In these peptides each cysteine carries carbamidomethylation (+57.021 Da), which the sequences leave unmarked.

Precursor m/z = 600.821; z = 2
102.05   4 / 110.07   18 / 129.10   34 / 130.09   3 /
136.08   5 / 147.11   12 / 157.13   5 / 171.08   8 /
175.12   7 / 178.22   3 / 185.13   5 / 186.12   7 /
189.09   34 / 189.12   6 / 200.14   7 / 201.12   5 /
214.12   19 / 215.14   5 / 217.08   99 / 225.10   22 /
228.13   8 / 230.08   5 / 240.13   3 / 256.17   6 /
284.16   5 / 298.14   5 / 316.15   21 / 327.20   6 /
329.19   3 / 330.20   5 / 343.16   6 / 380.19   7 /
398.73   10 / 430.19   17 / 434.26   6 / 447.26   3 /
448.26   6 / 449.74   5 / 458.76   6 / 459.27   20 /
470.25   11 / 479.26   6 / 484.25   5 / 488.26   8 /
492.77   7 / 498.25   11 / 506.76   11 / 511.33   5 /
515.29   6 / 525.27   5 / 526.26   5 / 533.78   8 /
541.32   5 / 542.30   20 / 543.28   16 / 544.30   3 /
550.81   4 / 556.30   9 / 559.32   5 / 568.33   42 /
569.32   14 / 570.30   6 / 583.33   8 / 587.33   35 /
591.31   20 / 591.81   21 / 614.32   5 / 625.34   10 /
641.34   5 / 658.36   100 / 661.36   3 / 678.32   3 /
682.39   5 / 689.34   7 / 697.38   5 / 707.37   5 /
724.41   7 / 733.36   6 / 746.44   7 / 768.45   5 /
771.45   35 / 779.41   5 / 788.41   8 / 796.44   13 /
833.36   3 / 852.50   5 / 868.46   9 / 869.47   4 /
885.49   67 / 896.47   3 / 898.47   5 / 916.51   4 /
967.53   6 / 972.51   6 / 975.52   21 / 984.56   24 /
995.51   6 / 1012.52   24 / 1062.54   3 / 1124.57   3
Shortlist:
- SEVNLAQRNVA: very high
Formula: C49H85N17O18
Theoretical neutral mass: 1199.6258 Da
Bond coverage: 9 of 10
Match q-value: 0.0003
Measured neutral mass: 1199.627 Da
Cleavage: one end was not made by the enzyme
Explained peaks: 102.05 immonium E | 157.13 int(LA-CO) | 185.13 int(LA) | 186.12 int(VN-CO) | 189.09 a2 | 189.12 y2 | 200.14 int(NL-CO) | 214.12 int(VN) | 217.08 b2 | 228.13 int(NL) | 298.14 b3-H2O | 316.15 b3 | 327.20 int(VNL) | 343.16 int(EVN) | 430.19 b4 | 449.74 b8^2 | 459.27 y4 | 470.25 int(AQRN) | 498.25 b9-NH3^2 | 506.76 b9^2 | 515.29 a5 | 525.27 b5-H2O | 543.28 b5 | 556.30 b10^2 | 570.30 y5-NH3 | 587.33 y5 | 591.81 parent-H2O^2 | 614.32 b6 | 641.34 y6-NH3 | 658.36 y6 | 771.45 y7 | 868.46 y8-NH3 | 869.47 y8-NH3+i | 885.49 y8 | 898.47 b8 | 967.53 y9-NH3 | 984.56 y9 | 1012.52 b9

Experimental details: Sample conditions: run type: standard; material: synthetic tryptic peptide pool. Instrument: Orbitrap Fusion ETD (fragmentation by HCD). These are synthetic peptides, not a digest.